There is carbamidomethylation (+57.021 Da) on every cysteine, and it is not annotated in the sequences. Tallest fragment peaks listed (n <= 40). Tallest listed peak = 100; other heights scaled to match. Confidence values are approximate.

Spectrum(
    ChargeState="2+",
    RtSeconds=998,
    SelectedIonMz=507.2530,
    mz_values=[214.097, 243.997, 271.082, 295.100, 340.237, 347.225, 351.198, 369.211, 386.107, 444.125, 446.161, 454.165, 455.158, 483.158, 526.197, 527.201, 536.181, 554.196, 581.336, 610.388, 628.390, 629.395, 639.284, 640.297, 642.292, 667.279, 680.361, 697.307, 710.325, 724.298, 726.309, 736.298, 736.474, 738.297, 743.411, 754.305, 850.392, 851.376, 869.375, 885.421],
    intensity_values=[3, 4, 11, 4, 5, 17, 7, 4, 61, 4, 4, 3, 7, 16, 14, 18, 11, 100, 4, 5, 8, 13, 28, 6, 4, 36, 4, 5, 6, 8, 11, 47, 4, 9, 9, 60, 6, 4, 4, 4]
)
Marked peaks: 347.23 -> y3 +SLK | 628.39 -> y6 +PAL | 386.11 -> b3 +QCD[-18.0106] | 483.16 -> b4 +P | 554.20 -> b5 +A | 667.28 -> b6 +L | 754.31 -> b7 +S | 610.39 -> y6-H2O | 271.08 -> b2-H2O | 536.18 -> b5-H2O | 736.30 -> b7-H2O | 526.20 -> a5 | 639.28 -> a6 | 726.31 -> a7 | 369.21 -> internal-PALS
Peptide call: QCD[-18.0106]PALSLK - 0.35
Measured neutral mass: 1012.491 Da

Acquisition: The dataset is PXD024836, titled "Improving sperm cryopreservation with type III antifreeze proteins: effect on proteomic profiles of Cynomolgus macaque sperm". Digestion protease: trypsin. Note that the instrument was timsTOF Pro.